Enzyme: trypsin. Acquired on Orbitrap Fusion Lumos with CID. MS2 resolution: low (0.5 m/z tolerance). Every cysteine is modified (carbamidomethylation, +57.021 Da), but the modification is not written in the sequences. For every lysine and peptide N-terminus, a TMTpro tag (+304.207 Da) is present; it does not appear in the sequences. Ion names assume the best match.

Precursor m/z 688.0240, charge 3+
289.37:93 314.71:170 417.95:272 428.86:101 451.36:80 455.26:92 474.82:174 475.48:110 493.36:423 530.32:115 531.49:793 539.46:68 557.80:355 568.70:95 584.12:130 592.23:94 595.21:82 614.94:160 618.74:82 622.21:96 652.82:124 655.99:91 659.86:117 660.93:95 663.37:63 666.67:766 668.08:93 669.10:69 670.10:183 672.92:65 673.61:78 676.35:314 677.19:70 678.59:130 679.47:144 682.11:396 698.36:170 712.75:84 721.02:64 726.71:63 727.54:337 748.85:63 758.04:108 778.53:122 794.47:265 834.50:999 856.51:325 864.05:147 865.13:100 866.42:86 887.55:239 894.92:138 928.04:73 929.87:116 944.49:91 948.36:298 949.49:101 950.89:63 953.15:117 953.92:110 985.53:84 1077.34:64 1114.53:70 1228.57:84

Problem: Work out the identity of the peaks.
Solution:
- 289.37: y2+
- 622.21: y4+
- 834.50: y6+
- 948.36: y7+
- 474.82: y7++
- 1077.34: y8+
- 539.46: y8++
- 531.49: b2+
- 727.54: b4+
- 856.51: b5+
- 985.53: b6+
- 493.36: b6++
- 1114.53: b7+
- 557.80: b7++
- 1228.57: b8+
- 614.94: b8++
- 663.37: b9++
- 721.02: b10++
- 794.47: b11++
- 887.55: b12++
- 944.49: b13++
- 682.11: p-H2O+++
- 949.49: y7+ isotope

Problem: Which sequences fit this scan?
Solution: IIPVEEENPDFWNR
Conf.: secure
Competing matches: none

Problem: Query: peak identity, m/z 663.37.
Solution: The signal at m/z 663.37 corresponds to b9++, namely the first 9 residues (IIPVEEENP), charge 2+.